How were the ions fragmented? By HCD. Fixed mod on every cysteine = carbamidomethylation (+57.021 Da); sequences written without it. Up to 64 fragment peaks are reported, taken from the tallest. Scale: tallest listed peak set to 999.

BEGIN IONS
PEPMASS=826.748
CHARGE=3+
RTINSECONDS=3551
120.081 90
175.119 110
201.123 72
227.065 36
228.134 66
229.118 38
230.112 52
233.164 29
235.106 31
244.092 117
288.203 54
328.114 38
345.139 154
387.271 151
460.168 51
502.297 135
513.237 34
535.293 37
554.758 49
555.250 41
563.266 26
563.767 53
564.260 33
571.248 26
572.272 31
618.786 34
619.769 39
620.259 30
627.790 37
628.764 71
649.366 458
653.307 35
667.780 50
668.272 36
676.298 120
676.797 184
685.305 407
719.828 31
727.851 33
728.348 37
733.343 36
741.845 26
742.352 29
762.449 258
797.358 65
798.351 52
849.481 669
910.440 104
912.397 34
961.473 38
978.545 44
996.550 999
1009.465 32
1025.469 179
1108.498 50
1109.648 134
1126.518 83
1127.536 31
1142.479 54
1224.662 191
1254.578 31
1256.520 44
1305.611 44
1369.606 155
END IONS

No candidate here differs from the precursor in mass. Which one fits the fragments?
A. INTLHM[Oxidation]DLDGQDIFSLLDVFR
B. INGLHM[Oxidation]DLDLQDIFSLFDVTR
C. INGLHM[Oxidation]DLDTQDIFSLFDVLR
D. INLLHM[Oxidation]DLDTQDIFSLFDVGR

Which one? C, INGLHM[Oxidation]DLDTQDIFSLFDVLR.

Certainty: 99%
Matched peaks: [(175.119, "y1"), (288.203, "y2"), (387.271, "y3"), (502.297, "y4"), (649.366, "y5"), (762.449, "y6"), (849.481, "y7"), (996.550, "y8"), (1224.662, "y10"), (228.134, "b2"), (535.293, "b5"), (797.358, "b7"), (910.440, "b8"), (1025.469, "b9"), (513.237, "b9^2"), (1126.518, "b10"), (563.767, "b10^2"), (1254.578, "b11"), (627.790, "b11^2"), (1369.606, "b12"), (685.305, "b12^2"), (741.845, "b13^2"), (978.545, "y8-H2O"), (961.473, "b9-CH4SO"), (1108.498, "b10-H2O"), (554.758, "b10-H2O^2"), (555.250, "b10-NH3^2"), (618.786, "b11-H2O^2"), (1305.611, "b12-CH4SO"), (676.298, "b12-H2O^2"), (676.797, "b12-NH3^2"), (201.123, "SL internal"), (229.118, "DL internal"), (230.112, "TQ internal"), (235.106, "FS internal"), (244.092, "QD internal"), (345.139, "DTQ internal"), (460.168, "DTQD internal"), (120.081, "F immonium"), (742.352, "b13^2+i")]